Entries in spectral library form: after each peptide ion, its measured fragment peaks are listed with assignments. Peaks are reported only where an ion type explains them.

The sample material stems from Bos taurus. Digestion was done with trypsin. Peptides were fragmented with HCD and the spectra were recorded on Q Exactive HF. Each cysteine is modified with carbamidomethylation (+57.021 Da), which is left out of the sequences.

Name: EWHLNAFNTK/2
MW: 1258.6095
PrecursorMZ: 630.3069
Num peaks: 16
110.072 999 imm H
120.081 384 imm F
129.102 381 y1-H2O
130.085 178 y1-NH3
147.113 388 y1
159.091 263 imm W
248.159 230 y2
435.175 260 b3-H2O
453.189 391 b3
472.750 590 y8 2+
557.258 238 b9 2+
580.313 204 y5
621.301 284 precursor-H2O 2+
694.350 413 y6
807.433 423 y7
944.503 274 y8
Certainty: very high